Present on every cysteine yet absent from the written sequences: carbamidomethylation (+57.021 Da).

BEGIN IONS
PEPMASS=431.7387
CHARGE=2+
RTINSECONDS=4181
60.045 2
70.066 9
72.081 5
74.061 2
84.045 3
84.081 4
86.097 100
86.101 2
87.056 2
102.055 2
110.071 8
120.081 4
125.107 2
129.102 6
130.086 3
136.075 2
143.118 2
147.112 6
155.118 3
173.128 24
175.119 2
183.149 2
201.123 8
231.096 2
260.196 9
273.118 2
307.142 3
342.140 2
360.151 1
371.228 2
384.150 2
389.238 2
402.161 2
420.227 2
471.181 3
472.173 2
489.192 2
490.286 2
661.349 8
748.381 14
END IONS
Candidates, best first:
* SIELCLK (uncertain)
* SLEICIK (uncertain)
* SLEILCK (outside chance)
Precursor neutral mass: 861.463 Da
Assignments (top candidate): 60.045 = a1+, 84.045 = imm. E-H2O, 84.081 = imm. K-NH3, 86.097 = imm. L/I, 102.055 = imm. E, 129.102 = y1-H2O+, 130.086 = y1-NH3+, 147.112 = y1+, 173.128 = a2+, 201.123 = b2+, 260.196 = y2+, 420.227 = y3+

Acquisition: The sample is from Mus musculus. The sample: genotype: wild type. Protein digestion was performed with trypsin. Fragmentation by HCD; spectra measured on Q Exactive Plus.